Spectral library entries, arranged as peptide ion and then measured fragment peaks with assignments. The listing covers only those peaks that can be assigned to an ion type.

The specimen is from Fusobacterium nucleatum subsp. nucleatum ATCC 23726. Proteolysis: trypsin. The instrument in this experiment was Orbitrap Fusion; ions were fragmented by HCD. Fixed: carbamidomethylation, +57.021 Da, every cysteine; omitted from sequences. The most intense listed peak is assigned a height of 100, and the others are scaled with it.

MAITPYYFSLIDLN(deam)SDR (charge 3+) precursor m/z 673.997
158.092;7% <y1-17> / 173.129;16% <int. SL-28> / 175.090;15% <a2> / 175.119;45% <y1>
183.113;8% <int. SL-18> / 187.144;6% <int. IT-28> / 199.181;15% <int. LI-28> / 201.124;25% <int. SL>
203.085;24% <b2> / 215.139;16% <int. IT> / 227.176;9% <int. LI> / 229.118;10% <int. ID>
233.129;15% <int. PY-28> / 261.124;31% <int. PY> / 316.170;8% <b3> / 362.172;8% <int. TPY>
377.179;100% <y3> / 417.218;15% <b4> / 424.188;31% <int. PYY> / 474.196;7% <y4-18>
475.179;9% <y4-17> / 492.206;60% <y4> / 525.234;7% <int. TPYY> / 571.261;9% <int. PYYF>
605.290;78% <y5> / 677.336;15% <b6> / 720.318;69% <y6> / 822.390;6% <b7-18>
833.403;43% <y7> / 840.398;15% <b7> / 946.488;17% <y8> / 1033.520;27% <y9>
1180.589;8% <y10>
Reliability: near certain, 99%

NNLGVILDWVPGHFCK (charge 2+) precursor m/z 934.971
159.092;6% <immonium W> / 212.067;10% <b2-17> / 228.134;10% <int. NL> / 229.093;42% <b2>
270.181;7% <int. LGV> / 292.141;9% <int. PGH> / 307.143;7% <y2> / 325.151;9% <b3-17>
342.178;16% <b3> / 342.202;7% <int. ILD> / 382.173;13% <b4-17> / 399.199;15% <b4>
439.209;10% <int. PGHF> / 454.213;8% <y3> / 481.241;9% <b5-17> / 498.268;9% <b5>
591.271;8% <y4> / 593.343;6% <b6-18> / 599.240;9% <int. PGHFC> / 745.346;100% <y6>
844.416;10% <y7> / 1025.547;23% <b9> / 1124.610;8% <b10> / 1145.522;6% <y9>
1258.616;7% <y10> / 1371.695;6% <y11>
Reliability: very likely, 90%

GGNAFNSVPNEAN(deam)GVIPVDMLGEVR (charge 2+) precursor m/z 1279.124
175.119;12% <y1> / 212.103;8% <int. PN> / 229.093;10% <b3> / 262.119;5% <int. FN>
272.136;4% <a4> / 274.187;20% <y2> / 300.131;11% <b4> / 312.156;5% <int. PVD>
331.141;8% <int. FNS-18> / 341.146;13% <int. PNE> / 349.151;4% <int. FNS> / 412.183;10% <int. PNEA>
420.188;4% <int. AFNS> / 430.172;6% <b5-17> / 460.252;12% <y4> / 527.210;8% <int. PNEAN(deam)>
573.336;5% <y5> / 584.232;5% <int. PNEAN(deam)G> / 704.377;60% <y6> / 730.319;6% <b8-17>
819.405;10% <y7> / 998.501;4% <y9-17> / 1015.525;100% <y9> / 1128.609;23% <y10>
1227.681;4% <y11> / 1284.700;58% <y12> / 1382.708;4% <y13-17> / 1399.729;16% <y13>
1470.764;14% <y14> / 1599.803;6% <y15> / 1793.890;4% <y17-17> / 1810.903;40% <y17>
Reliability: near certain, 99%